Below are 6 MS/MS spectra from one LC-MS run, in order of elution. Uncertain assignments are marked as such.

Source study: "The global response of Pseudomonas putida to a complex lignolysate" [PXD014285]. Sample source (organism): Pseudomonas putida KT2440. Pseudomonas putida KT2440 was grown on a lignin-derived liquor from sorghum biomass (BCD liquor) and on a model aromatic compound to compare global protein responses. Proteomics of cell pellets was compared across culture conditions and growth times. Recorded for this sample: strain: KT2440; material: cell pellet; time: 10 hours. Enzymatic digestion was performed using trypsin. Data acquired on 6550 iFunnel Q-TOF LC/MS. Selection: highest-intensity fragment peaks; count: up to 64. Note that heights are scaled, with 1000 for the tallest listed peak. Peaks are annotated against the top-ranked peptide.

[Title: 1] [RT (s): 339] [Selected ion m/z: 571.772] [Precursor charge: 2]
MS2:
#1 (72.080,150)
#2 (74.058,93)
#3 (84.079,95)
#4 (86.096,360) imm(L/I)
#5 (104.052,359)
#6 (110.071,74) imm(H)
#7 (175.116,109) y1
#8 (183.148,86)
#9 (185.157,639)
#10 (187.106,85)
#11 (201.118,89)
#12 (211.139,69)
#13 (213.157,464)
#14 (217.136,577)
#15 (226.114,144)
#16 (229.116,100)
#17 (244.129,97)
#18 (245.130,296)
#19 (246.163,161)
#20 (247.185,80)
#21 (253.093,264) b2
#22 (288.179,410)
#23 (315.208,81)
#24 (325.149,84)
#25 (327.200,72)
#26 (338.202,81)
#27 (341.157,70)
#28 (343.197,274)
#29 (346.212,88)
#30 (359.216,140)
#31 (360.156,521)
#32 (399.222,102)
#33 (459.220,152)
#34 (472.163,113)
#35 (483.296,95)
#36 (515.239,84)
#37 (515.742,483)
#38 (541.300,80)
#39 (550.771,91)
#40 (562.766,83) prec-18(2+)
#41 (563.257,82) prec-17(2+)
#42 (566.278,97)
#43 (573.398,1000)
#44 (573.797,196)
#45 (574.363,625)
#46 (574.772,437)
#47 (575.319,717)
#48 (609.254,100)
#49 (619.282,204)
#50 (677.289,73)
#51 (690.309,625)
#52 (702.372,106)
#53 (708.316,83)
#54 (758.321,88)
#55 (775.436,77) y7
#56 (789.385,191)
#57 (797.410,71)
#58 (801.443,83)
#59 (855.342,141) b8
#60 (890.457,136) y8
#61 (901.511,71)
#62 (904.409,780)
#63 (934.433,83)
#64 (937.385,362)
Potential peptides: {"DHDTTGLDIR": 0.45, "something else": 0.55}

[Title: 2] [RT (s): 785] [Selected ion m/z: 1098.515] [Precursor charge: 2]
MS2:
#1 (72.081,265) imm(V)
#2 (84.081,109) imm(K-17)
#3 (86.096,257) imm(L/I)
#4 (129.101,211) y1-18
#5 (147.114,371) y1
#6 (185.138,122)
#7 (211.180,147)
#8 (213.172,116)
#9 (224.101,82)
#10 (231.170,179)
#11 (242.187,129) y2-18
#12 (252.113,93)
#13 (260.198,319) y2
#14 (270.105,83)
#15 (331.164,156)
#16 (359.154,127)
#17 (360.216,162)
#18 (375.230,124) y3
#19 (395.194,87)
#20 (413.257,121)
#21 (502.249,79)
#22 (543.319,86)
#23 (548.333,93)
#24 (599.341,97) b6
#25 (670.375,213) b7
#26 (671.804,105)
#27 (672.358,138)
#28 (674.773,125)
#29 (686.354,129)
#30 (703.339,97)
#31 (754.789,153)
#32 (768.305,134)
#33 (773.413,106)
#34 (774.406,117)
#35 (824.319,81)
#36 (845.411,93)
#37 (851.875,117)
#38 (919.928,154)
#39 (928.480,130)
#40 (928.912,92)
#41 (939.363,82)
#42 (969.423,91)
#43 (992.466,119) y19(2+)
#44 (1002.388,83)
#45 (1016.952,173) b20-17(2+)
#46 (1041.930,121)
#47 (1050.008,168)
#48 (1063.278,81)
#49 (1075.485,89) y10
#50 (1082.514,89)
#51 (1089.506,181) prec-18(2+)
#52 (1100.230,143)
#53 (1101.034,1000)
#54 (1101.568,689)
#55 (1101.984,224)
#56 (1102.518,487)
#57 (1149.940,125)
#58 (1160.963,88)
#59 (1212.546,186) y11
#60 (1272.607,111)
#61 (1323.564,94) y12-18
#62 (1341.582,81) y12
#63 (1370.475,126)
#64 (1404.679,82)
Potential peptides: {"VLESAVANAEHNEGADVDDLK": 0.90}
Modifications: none
Formula: C91H146N26O37
Source protein: Large ribosomal subunit protein uL22 (rplV, Q88QN0)
Position in protein: 50-70

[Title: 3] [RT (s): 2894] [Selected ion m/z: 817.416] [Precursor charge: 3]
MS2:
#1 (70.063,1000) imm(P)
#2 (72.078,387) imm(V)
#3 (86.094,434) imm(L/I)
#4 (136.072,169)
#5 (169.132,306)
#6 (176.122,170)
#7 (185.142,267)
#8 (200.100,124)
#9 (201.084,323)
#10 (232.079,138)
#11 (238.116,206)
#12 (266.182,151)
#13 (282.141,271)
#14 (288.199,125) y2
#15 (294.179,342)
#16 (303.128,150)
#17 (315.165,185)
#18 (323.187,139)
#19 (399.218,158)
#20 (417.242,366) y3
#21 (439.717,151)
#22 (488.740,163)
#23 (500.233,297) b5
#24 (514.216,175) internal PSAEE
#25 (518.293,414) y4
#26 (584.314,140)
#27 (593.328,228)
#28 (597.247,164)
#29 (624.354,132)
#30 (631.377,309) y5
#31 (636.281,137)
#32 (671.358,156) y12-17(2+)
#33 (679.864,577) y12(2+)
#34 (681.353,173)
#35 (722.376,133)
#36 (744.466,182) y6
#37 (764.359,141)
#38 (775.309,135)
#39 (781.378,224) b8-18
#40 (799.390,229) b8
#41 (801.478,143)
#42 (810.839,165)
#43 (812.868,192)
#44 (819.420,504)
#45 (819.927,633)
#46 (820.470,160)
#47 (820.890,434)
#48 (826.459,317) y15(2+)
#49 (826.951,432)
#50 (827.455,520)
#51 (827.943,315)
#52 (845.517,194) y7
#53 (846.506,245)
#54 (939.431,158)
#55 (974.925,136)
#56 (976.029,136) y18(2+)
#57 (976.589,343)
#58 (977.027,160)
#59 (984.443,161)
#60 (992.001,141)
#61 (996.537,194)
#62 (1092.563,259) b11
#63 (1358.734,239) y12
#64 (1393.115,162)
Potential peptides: {"EEAVAPTTPPVPSAEETLLTEIR": 0.90}
Modifications: none
Formula: C107H176N26O39
Source protein: Large-conductance mechanosensitive channel (mscL, Q88E23)
Position in protein: 105-127

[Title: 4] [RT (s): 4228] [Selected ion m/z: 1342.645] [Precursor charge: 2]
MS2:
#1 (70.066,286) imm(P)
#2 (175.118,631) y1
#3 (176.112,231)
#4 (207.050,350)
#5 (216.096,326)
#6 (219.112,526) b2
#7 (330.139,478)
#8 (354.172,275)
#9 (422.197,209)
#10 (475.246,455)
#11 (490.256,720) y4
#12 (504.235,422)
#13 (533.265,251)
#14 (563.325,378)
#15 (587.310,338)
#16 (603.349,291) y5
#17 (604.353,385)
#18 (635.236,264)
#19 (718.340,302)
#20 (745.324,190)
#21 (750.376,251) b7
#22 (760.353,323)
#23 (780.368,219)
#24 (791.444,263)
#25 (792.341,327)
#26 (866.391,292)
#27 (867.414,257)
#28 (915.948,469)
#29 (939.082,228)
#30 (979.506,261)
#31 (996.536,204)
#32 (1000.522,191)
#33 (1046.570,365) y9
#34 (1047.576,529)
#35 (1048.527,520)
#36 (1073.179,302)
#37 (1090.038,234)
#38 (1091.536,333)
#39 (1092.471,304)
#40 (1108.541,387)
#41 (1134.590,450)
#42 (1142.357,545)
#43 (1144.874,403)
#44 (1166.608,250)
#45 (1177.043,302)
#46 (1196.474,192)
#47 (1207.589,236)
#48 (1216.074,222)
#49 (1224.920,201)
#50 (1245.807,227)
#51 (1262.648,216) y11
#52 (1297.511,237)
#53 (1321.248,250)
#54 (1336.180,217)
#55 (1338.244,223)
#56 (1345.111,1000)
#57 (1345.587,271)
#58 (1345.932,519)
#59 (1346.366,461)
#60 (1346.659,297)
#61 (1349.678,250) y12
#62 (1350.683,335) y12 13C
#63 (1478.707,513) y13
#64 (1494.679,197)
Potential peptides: {"FAGIDVFDIEVESESPQAFIDTVR": 0.90}
Modifications: none
Formula: C121H182N28O41
Source protein: NADP-dependent malic enzyme (maeB, Q88CU5)
Position in protein: 100-123

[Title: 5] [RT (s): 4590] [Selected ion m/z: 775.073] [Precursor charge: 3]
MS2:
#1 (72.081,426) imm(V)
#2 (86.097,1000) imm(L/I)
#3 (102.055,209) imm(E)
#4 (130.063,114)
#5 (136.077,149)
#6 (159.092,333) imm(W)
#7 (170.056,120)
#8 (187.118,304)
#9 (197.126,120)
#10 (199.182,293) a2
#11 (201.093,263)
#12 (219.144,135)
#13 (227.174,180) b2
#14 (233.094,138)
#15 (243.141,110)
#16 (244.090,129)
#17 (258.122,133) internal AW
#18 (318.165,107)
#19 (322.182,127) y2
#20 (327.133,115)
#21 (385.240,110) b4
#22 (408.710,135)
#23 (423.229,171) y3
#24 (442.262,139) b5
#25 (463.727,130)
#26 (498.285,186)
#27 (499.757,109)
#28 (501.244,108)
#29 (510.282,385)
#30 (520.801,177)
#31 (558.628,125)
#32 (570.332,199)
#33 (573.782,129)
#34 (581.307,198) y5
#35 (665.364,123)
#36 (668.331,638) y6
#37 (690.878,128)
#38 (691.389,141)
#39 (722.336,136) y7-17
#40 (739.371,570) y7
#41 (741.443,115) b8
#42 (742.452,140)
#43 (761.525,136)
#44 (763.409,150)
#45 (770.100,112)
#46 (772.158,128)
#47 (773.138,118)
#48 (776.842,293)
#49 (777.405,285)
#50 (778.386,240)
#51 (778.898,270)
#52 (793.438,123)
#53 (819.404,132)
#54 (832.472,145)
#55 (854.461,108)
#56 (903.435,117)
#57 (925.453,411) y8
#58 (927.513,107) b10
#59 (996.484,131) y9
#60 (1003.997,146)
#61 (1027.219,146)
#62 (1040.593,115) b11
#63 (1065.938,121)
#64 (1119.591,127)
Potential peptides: {"ILASGLSVGELVSTAWASASTFR": 0.99}
Modifications: none
Formula: C104H167N27O33
Source protein: Catalase-peroxidase (katG, Q88GQ0)
Position in protein: 478-500

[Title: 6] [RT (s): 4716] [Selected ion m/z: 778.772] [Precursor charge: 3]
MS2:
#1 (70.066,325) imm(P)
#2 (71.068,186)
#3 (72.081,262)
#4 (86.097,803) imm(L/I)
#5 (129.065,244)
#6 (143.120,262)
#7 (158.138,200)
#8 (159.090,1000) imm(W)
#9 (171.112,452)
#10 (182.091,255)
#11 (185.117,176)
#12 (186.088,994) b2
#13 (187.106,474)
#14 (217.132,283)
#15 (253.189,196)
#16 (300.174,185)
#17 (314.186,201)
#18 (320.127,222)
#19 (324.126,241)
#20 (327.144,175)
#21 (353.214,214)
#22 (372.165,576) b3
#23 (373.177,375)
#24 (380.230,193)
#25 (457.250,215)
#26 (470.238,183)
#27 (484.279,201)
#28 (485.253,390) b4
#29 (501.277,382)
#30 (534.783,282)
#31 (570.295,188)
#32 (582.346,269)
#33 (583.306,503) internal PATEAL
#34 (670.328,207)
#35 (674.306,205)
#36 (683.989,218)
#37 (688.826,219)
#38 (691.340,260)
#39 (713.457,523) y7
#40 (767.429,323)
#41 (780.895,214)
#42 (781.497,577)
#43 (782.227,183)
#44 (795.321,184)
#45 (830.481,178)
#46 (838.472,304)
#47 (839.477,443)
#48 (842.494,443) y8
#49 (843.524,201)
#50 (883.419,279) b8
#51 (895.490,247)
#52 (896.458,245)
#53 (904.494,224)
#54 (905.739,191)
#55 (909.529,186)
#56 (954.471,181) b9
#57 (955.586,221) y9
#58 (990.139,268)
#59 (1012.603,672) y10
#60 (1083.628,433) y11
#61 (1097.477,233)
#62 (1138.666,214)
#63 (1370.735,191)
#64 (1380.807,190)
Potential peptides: {"GQWLPATEALAIAGLEPLTLAAK": 0.90}
Modifications: none
Formula: C108H176N26O31
Source protein: Histidine ammonia-lyase (hutH, Q88CZ7)
Position in protein: 167-189